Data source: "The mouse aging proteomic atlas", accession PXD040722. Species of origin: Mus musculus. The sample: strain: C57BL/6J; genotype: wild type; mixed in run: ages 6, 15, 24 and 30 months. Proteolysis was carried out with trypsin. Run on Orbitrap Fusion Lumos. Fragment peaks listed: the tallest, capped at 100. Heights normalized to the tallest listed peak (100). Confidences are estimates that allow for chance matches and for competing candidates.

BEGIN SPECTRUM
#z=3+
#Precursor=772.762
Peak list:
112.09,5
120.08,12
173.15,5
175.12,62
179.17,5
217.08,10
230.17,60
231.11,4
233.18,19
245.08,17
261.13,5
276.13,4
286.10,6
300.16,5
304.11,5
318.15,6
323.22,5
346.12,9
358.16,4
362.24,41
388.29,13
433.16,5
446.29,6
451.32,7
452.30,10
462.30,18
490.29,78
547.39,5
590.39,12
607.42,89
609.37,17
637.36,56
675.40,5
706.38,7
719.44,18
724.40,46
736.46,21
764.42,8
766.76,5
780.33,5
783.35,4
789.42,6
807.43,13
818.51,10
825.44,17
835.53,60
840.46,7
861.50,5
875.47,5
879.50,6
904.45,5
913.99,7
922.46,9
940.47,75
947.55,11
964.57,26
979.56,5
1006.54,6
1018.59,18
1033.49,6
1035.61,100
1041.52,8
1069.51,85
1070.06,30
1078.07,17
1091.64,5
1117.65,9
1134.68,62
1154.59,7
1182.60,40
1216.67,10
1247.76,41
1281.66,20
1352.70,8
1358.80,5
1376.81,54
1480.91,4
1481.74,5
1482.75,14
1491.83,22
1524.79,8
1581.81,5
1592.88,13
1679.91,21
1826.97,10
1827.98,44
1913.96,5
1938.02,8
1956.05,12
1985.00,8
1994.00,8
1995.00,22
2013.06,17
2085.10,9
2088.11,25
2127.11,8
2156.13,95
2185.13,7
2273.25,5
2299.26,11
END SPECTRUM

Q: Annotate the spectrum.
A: 112.09 (imm. R-17), 120.08 (imm. F), 175.12 (y1), 217.08 (TD internal), 245.08 (DE internal), 276.13 (QF internal), 286.10 (STD-18 internal), 300.16 (VAE internal), 304.11 (STD internal), 346.12 (TDE internal), 358.16 (DEL internal), 362.24 (b1), 433.16 (STDE internal), 462.30 (a2), 490.29 (b2), 590.39 (y2-17), 607.42 (y2), 609.37 (a3), 637.36 (b3), 706.38 (b4-18), 719.44 (y3-17), 724.40 (b4), 736.46 (y3), 766.76 (parent-18^3), 807.43 (b5-18), 818.51 (y4-17), 825.44 (b5), 835.53 (y4), 840.46 (y12^2), 913.99 (y13^2), 922.46 (b6-18), 940.47 (b6), 947.55 (y5-17), 964.57 (y5), 1018.59 (y6-17), 1035.61 (y6), 1041.52 (a7), 1069.51 (b7), 1117.65 (y7-17), 1134.68 (y7), 1154.59 (a8), 1182.60 (b8), 1247.76 (y8), 1281.66 (b9), 1352.70 (b10), 1358.80 (y9-18), 1376.81 (y9), 1481.74 (b11), 1491.83 (y10), 1592.88 (y11), 1679.91 (y12), 1826.97 (y13), 1938.02 (y14-17)

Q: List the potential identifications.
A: [+304.2071]-GQFSTDELVAEVEK[+304.2071]R
P(correct): 99%
Alternatives: none

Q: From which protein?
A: Clathrin heavy chain 1 (Cltc, Q68FD5), residues 838 to 852 (not unique: other genes encoding it, 1).

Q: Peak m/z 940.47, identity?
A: m/z: 940.47 | Ion: b6 | Description: the first 6 residues (GQFSTD), charge 1+

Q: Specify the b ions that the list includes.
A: b1, b2, b3, b4, b5, b6, b7, b8, b9, b10 and b11.

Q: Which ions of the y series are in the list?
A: y1, y2, y3, y4, y5, y6, y7, y8, y9, y10, y11, y12 and y13.